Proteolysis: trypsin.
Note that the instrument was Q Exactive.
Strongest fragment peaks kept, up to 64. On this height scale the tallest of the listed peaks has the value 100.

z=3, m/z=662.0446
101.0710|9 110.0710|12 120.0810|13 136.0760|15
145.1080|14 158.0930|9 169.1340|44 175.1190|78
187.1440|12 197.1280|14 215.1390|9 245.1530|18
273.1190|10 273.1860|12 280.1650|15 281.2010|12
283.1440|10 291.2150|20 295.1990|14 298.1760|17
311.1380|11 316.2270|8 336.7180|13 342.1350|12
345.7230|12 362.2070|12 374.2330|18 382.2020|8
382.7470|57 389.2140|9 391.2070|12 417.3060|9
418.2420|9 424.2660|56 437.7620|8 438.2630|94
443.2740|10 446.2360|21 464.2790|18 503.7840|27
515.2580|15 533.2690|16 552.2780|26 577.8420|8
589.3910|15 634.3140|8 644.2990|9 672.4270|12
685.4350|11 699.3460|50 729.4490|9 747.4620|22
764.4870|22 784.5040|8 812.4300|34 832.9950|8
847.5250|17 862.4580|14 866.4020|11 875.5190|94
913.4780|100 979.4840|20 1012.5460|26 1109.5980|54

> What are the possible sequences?
* [+144.1021]-K[+144.1021]TATGQPVTLFYVDR, probability 0.99

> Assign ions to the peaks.
101.0710 imm(Q), 120.0810 imm(F), 136.0760 imm(Y), 145.1080 whole tag, 158.0930 y1-NH3+, 169.1340 PV-CO internal, 175.1190 y1+, 187.1440 TL-CO internal, 197.1280 PV internal, 215.1390 TL internal, 273.1190 y2-NH3+, 280.1650 PVT-H2O internal, 283.1440 FY-CO internal, 295.1990 b3++, 298.1760 PVT internal, 311.1380 FY internal, 336.7180 b4-H2O++, 345.7230 b4++, 362.2070 TLF internal, 374.2330 b5++, 389.2140 y3+, 417.3060 b1+, 438.2630 b6++, 552.2780 y4+, 577.8420 b9-H2O++, 589.3910 b3+, 672.4270 b4-H2O+, 699.3460 y5+, 729.4490 b5-H2O+, 747.4620 b5+, 812.4300 y6+, 847.5250 a6+, 875.5190 b6+, 913.4780 y7+, 1012.5460 y8+, 1109.5980 y9+

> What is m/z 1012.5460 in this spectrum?
The ion observed at m/z 1012.5460 is y8+. It represents the last 8 residues (VTLFYVDR), charge 1+.

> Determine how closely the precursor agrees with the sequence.
Using the theoretical m/z of 662.0417, one obtains an error of +4.4 ppm.